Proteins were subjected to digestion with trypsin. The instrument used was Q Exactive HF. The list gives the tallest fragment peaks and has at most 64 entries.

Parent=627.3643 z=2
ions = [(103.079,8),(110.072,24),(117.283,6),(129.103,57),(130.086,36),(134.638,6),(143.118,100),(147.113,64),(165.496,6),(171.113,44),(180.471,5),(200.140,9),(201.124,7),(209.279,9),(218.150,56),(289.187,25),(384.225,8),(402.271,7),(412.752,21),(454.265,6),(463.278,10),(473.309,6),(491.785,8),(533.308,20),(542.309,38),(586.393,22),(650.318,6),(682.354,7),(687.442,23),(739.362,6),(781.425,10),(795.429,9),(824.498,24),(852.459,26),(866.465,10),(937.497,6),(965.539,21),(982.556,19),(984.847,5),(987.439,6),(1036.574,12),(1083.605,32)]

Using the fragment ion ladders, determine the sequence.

The neutral mass is 1252.714 Da for the 2+ precursor at m/z 627.3643.

y ladder, starting at 19.018 for water plus a proton, read from the C-terminus:
y1 147.113: +128.095 = K
y2 218.150: +71.037 = A
y3 289.187: +71.037 = A
y4 402.271: +113.084 = L/I
y5 473.309: +71.038 = A
y6 586.393: +113.084 = L/I
y7 687.442: +101.049 = T
y8 824.498: +137.056 = H
y10 982.556: +158.058 = a gap that fits A + S, or G + T (order open)
y11 1083.605: +101.049 = T
Step from the final y ion to the whole peptide (MH+): 170.12 = a gap that fits A + V, or G + L/I (order open)

The b series is read from the N-terminus and starts from a proton (1.007):
b2 171.113: +170.106 = a gap that fits A + V, or G + L/I (order open)
b ion 781.425: +610.312 = an unassigned stretch
b ion 852.459: +71.034 = A
b ion 965.539: +113.080 = L/I
b ion 1036.574: +71.035 = A
Last b ion to whole peptide (MH+, less water): 199.14 = a gap that fits A + K (order open)

What the steps support is <170.106>T<158.058>HTLALAAK; they leave the rest open. Leu and Ile weigh the same, so both are written L.

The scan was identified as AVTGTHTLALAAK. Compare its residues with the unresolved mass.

170.106: AV, 170.106 by calculation
158.058: GT, 158.069 by calculation
Calculated mass 1252.714 Da; observed 1252.714 Da.

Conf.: very high, 99%
Identified fragments: immonium H = 110.072, y1-18 = 129.103, y1-17 = 130.086, a2 = 143.118, y1 = 147.113, b2 = 171.113, y2-18 = 200.140, y2-17 = 201.124, y2 = 218.150, y3 = 289.187, y4 = 402.271, y8^2 = 412.752, y9-18^2 = 454.265, y9^2 = 463.278, y5 = 473.309, y10^2 = 491.785, y11-18^2 = 533.308, y11^2 = 542.309, y6 = 586.393, b7-18 = 650.318, y7 = 687.442, b8 = 781.425, y8 = 824.498, b9 = 852.459, b10 = 965.539, y10 = 982.556, b11 = 1036.574, y11 = 1083.605